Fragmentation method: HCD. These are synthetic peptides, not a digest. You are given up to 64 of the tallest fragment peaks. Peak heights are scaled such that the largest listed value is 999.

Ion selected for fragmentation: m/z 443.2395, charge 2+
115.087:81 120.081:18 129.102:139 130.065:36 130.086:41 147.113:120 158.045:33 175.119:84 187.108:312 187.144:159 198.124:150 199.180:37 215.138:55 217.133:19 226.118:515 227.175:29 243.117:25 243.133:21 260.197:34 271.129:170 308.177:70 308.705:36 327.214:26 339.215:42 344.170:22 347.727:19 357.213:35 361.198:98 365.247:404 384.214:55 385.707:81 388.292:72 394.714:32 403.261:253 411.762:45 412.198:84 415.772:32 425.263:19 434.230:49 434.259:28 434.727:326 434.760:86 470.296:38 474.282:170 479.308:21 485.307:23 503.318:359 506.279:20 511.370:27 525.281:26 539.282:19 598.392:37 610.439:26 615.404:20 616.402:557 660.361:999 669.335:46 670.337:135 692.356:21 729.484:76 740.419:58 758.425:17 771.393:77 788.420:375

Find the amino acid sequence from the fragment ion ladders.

From precursor m/z 443.2395 and charge 2+, the neutral mass comes to 884.464 Da.

With water plus a proton (19.018) as the starting point, the y ladder from the C-terminus reads:
y1 175.119: +156.101 = R
y2 361.198: +186.079 = W
y3 474.282: +113.084 = L/I
y4 660.361: +186.079 = W
y5 788.420: +128.059 = Q
Last y ion to MH+: 97.05 = P

Reading from the N-terminal end, the b series starts at a proton (1.007):
b2 226.118: +225.111 = a gap, perhaps P + Q
b3 412.198: +186.080 = W
b4 525.281: +113.083 = L/I
End of the b ladder to MH+ - H2O: 342.18 = a gap, perhaps R + W

The assignment is PQWLWR, and calculation gives its mass as 884.466 Da. These steps cannot tell L from I.

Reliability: 0.98
Explained peaks: 175.12 y1+, 198.12 a2+, 226.12 b2+, 344.17 y2-NH3+, 361.20 y2+, 394.71 y5++, 412.20 b3+, 434.23 prec-H2O++, 434.73 prec-NH3++, 474.28 y3+, 525.28 b4+, 660.36 y4+, 771.39 y5-NH3+, 788.42 y5+